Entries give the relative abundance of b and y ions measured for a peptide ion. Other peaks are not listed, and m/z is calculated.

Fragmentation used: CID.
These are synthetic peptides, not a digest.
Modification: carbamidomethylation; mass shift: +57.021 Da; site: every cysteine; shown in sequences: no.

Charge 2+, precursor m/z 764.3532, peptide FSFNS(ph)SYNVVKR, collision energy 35
235.108[7] (b2)
303.214[27] (y2)
382.176[3] (b3)
389.732[3] (y6++)
402.282[66] (y3)
433.248[13] (y7++)
496.219[17] (b4)
501.351[27] (y4)
516.747[10] (y8++)
573.769[17] (y9++)
615.394[53] (y5)
647.303[100] (y10++)
663.217[9] (b5)
677.297[6] (b11++)
690.819[43] (y11++)
750.249[6] (b6)
778.457[31] (y6)
865.489[69] (y7)
913.313[4] (b7)
1027.356[7] (b8)
1032.487[19] (y8)
1126.424[14] (b9)
1146.530[9] (y9)
1225.493[7] (b10)
1293.599[3] (y10)
1353.588[7] (b11)

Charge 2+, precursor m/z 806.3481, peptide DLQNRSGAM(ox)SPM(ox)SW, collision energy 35
292.129[4] (y2)
357.177[1] (b3)
439.165[6] (y3)
471.220[5] (b4)
495.227[1] (b9++)
536.217[68] (y4)
538.743[1] (b10++)
571.242[9] (y10++)
587.269[12] (b11++)
623.249[94] (y5)
627.321[44] (b5)
628.263[15] (y11++)
660.787[37] (b12++)
692.293[35] (y12++)
704.303[65] (b13++)
714.353[21] (b6)
748.835[28] (y13++)
770.285[39] (y6)
771.374[36] (b7)
841.322[10] (y7)
842.411[39] (b8)
898.343[14] (y8)
985.375[43] (y9)
989.447[100] (b9)
1076.479[84] (b10)
1141.476[4] (y10)
1255.519[14] (y11)
1320.567[5] (b12)
1407.599[4] (b13)

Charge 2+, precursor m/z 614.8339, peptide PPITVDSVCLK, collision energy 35
195.113[2] (b2)
260.197[9] (y2)
308.197[13] (b3)
409.245[7] (b4)
420.228[16] (y3)
508.313[12] (b5)
517.781[2] (y9++)
519.296[5] (y4)
566.308[100] (y10++)
606.328[60] (y5)
623.340[40] (b6)
710.372[4] (b7)
721.355[38] (y6)
809.440[16] (b8)
820.423[32] (y7)
921.471[98] (y8)
969.471[20] (b9)
1034.555[29] (y9)
1082.555[16] (b10)
1131.608[31] (y10)

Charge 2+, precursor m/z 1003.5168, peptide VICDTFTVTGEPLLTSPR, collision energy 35
359.204[10] (y3)
460.251[10] (y4)
488.217[2] (b4)
573.336[9] (y5)
589.265[3] (b5)
736.333[8] (b6)
783.472[84] (y7)
837.381[7] (b7)
897.441[8] (y16++)
912.515[18] (y8)
936.450[23] (b8)
969.536[58] (y9)
1037.497[9] (b9)
1070.584[100] (y10)
1094.519[5] (b10)
1169.652[17] (y11)
1223.561[29] (b11)
1270.700[24] (y12)
1417.769[7] (y13)
1433.698[4] (b13)
1518.816[3] (y14)
1546.782[7] (b14)
1633.843[2] (y15)
1647.830[9] (b15)
1734.862[2] (b16)

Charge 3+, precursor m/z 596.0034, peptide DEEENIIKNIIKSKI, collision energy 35
245.077[12] (b2)
260.197[3] (y2)
294.708[1] (y5++)
347.229[6] (y3)
374.119[3] (b3)
408.271[3] (y7++)
472.319[12] (y8++)
475.324[12] (y4)
486.238[3] (b8++)
503.162[4] (b4)
528.861[8] (y9++)
543.259[7] (b9++)
585.403[4] (y10++)
588.408[17] (y5)
599.801[1] (b10++)
617.205[2] (b5)
642.424[12] (y11++)
701.492[3] (y6)
706.945[21] (y12++)
730.289[5] (b6)
763.907[21] (b13++)
771.467[100] (y13++)
815.535[8] (y7)
827.954[34] (b14++)
835.988[2] (y14++)
843.373[6] (b7)
943.630[2] (y8)
971.468[2] (b8)
1056.714[1] (y9)
1085.511[7] (b9)
1198.595[2] (b10)
1311.679[2] (b11)

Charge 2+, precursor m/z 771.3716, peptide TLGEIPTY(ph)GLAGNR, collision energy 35
272.160[1] (b3)
346.183[2] (y3)
401.203[8] (b4)
417.220[3] (y4)
514.287[14] (b5)
514.732[19] (y9++)
571.274[6] (y10++)
587.326[4] (y6)
664.306[6] (y12++)
830.356[1] (y7)
931.403[2] (y8)
955.417[2] (b8)
1028.456[100] (y9)
1125.523[2] (b10)
1141.540[11] (y10)
1196.560[3] (b11)
1327.604[2] (y12)

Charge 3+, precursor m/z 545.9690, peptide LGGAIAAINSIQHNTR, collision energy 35
171.113[2] (b2)
175.119[1] (y1)
228.134[4] (b3)
276.167[1] (y2)
299.171[14] (b4)
384.709[9] (y6++)
390.210[5] (y3)
412.255[15] (b5)
428.225[2] (y7++)
483.293[5] (b6)
485.247[5] (y8++)
527.268[7] (y4)
554.330[1] (b7)
577.307[26] (y10++)
612.826[100] (y11++)
655.327[2] (y5)
667.414[2] (b8)
669.368[69] (y12++)
704.886[7] (y13++)
731.394[1] (b15++)
733.397[65] (y14++)
761.908[57] (y15++)
768.411[1] (y6)

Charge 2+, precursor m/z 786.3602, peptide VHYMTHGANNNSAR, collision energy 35
237.135[11] (b2)
333.188[2] (y3)
400.198[46] (b3)
447.231[3] (y4)
470.721[6] (y9++)
521.245[7] (y10++)
531.238[11] (b4)
561.274[7] (y5)
586.765[2] (y11++)
632.286[15] (b5)
668.297[100] (y12++)
675.317[16] (y6)
736.826[38] (y13++)
746.354[17] (y7)
769.345[37] (b6)
803.375[82] (y8)
826.366[11] (b7)
897.404[10] (b8)
940.434[75] (y9)
1011.447[6] (b9)
1041.482[58] (y10)
1125.489[2] (b10)
1172.523[46] (y11)
1239.532[3] (b11)
1326.564[1] (b12)
1335.586[56] (y12)
1397.602[6] (b13)